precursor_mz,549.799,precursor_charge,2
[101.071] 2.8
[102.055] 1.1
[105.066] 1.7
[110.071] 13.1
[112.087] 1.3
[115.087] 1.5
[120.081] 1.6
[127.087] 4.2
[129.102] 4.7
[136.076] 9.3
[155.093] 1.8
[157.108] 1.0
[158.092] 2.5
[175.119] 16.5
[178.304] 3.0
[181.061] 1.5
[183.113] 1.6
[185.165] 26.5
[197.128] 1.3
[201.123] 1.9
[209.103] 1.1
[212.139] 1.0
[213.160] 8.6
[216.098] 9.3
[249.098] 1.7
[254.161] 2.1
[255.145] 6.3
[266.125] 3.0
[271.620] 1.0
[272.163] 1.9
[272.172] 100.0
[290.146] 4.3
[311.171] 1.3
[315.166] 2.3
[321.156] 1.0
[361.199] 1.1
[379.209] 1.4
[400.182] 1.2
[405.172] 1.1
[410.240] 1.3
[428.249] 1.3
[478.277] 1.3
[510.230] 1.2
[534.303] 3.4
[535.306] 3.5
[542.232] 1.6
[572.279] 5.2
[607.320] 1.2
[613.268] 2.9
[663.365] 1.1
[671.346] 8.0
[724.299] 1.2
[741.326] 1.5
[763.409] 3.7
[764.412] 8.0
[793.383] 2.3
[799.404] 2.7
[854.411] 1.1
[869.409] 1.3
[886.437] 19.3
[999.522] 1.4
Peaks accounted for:
272.172	y2
185.165	a2
886.437	y8
175.119	y1
216.098	int. SQ
213.160	b2
671.346	y6
255.145	y2-NH3
572.279	y5
101.071	imm. Q
799.404	y7
158.092	y1-NH3
315.166	int. SQV
254.161	y2-H2O
201.123	int. IS
183.113	int. IS-H2O
999.522	y9
869.409	y8-NH3
112.087	imm. R-NH3
410.240	b4-H2O
428.249	b4
400.182	int. VNAD
157.108	y1-H2O
Possible peptides:
  VISQVNADPR (99%)
Theoretical neutral mass: 1097.5829 Da
Bonds covered: 7 of 9
Species: Scylla paramamosain
Observed mass: 1097.583 Da
Probably co-isolated: HQLVEADIQAHDDR [z=3] - b2 266.125, y2 290.146, b3 379.209, y3 405.172, b4 478.277, y4 542.232, b5 607.320, y5 613.268, y6 741.326, b7 793.383, y7 854.411

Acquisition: Species: Scylla paramamosain. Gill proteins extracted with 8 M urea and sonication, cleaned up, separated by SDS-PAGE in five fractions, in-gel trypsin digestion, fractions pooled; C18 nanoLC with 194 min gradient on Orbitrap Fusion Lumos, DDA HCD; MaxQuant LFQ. The sample was digested using trypsin. Spectra were recorded on Orbitrap Fusion Lumos using HCD fragmentation.